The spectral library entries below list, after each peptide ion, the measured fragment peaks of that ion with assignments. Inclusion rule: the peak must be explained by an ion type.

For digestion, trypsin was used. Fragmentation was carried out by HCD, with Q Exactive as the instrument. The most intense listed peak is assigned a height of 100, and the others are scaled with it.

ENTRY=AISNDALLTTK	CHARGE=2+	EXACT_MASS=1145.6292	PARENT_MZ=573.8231
mz	RelativeIntensity	label
962.517	49	y9
875.478	7	y8
761.444	8	y7
646.412	6	y6
501.230	6	b5
462.292	11	y4
388.145	4	int. SNDA
349.210	13	y3
300.157	5	int. DAL
272.162	6	b3
248.162	8	y2
185.129	38	b2
157.134	100	a2
147.113	15	y1
130.087	9	y1-NH3
129.103	24	y1-H2O
ID confidence: 99%

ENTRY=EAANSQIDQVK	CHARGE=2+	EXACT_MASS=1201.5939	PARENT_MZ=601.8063
mz	RelativeIntensity	label
931.477	24	y8
914.455	16	y8-NH3
817.442	45	y7
730.404	22	y6
713.385	9	y6-NH3
489.267	48	y4
457.733	10	y8-NH3++
455.190	13	b5-H2O
400.218	8	y7-H2O++
374.239	11	y3
368.157	15	b4-H2O
357.216	11	y3-NH3
357.175	7	int. QID
356.232	9	y3-H2O
273.121	7	int. ANS
272.123	8	b3
255.111	8	int. ANS-H2O
254.114	10	b3-H2O
246.181	21	y2
201.087	37	b2
183.077	28	b2-H2O
173.093	58	a2
147.113	62	y1
130.087	37	y1-NH3
129.103	100	y1-H2O
102.056	20	a1
101.071	23	imm. Q
ID confidence: 99%